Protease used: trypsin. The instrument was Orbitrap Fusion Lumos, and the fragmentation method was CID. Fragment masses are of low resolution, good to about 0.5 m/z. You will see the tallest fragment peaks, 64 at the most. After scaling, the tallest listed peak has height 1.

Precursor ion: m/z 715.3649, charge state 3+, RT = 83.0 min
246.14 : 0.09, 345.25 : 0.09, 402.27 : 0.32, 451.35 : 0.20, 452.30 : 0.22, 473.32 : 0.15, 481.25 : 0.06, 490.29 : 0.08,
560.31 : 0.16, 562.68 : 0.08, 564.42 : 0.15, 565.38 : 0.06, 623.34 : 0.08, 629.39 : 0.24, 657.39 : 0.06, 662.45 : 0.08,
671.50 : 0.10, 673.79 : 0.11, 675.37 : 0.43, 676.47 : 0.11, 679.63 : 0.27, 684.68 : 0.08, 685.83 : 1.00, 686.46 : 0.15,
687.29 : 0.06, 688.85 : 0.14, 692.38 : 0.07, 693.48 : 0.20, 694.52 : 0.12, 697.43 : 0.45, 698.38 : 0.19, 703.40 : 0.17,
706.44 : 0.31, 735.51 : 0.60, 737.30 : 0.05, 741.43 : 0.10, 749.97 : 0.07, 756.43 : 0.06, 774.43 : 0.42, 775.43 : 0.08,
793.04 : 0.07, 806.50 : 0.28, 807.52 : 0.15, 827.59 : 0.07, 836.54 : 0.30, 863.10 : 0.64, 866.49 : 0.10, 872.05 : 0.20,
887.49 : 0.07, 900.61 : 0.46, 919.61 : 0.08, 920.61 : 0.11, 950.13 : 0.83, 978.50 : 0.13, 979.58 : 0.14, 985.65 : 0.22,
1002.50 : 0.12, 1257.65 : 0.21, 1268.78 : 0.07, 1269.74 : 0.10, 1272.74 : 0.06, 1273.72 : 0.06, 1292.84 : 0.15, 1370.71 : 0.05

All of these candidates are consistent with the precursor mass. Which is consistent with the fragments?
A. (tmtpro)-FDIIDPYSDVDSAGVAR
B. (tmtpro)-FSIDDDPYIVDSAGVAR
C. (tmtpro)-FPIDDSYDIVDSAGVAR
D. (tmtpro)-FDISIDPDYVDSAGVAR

C, (tmtpro)-FPIDDSYDIVDSAGVAR.

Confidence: 99%
Fragment assignments: y2 at 246.14, y3 at 345.25, y4 at 402.27, b1 at 452.30, y5 at 473.32, b6(2+) at 490.29, y6 at 560.31, b8(2+) at 629.39, y7-H2O at 657.39, b3 at 662.45, y7 at 675.37, y7 iso1 at 676.47, y13(2+) at 684.68, b9(2+) at 685.83, b10(2+) at 735.51, y8-H2O at 756.43, y8 at 774.43, y8 iso1 at 775.43, b11(2+) at 793.04, b12-H2O(2+) at 827.59, b12(2+) at 836.54, b13-H2O(2+) at 863.10, b13(2+) at 872.05, y9 at 887.49, b14(2+) at 900.61, b15(2+) at 950.13, b6 at 979.58, b16(2+) at 985.65, y10 at 1002.50, b8 at 1257.65, b9 at 1370.71